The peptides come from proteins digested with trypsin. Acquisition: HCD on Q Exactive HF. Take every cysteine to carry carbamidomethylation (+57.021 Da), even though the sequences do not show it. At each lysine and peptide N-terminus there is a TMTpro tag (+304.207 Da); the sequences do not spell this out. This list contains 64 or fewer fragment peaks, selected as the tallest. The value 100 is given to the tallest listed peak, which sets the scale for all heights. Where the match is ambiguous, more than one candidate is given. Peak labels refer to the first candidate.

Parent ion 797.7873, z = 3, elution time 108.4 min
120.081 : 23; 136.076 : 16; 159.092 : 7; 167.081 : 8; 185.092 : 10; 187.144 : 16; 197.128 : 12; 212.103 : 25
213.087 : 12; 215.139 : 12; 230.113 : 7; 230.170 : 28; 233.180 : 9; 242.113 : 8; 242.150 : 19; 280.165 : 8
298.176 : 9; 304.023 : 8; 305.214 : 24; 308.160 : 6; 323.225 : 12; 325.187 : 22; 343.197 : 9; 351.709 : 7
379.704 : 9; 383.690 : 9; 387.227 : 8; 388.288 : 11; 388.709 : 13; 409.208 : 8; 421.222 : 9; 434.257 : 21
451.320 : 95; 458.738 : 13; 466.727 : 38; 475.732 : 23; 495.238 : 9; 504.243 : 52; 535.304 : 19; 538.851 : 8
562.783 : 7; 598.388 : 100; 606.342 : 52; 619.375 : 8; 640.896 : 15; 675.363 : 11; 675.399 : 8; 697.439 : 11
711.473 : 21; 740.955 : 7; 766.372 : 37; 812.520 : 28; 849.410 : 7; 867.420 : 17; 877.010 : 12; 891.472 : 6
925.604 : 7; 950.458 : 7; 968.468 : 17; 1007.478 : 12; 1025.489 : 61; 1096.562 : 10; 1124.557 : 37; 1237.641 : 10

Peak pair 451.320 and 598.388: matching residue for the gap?
Subtraction gives 147.068, which matches the residue mass of phenylalanine (F) (147.068).

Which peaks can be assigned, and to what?
y1 at 451.320; y2 at 598.388; y3 at 711.473; y4 at 812.520; y5 at 925.604; b1 at 434.257; b2 at 535.304; b3 at 606.342; b4 at 766.372; b5 at 867.420; b6 at 968.468; b7 at 1025.489; b8 at 1124.557; b9 at 1237.641; b5-H2O at 849.410; b6-H2O at 950.458; b7-H2O at 1007.478; a8 at 1096.562; internal TL-CO at 187.144; internal TL-H2O at 197.128; internal QT-H2O at 212.103; internal TL at 215.139; internal QT at 230.113; internal LQ at 242.150; internal LQT-H2O at 325.187; internal LQT at 343.197; F immonium at 120.081; cleaved tag at 305.214

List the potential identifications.
ETACTTGVLQTLTLFK
How sure: 0.99
Not ruled out: none

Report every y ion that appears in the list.
y1, y2, y3, y4 and y5.

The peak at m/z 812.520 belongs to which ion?
It is y4 at m/z 812.520: the last 4 residues (TLFK), charge 1+.

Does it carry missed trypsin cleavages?
No.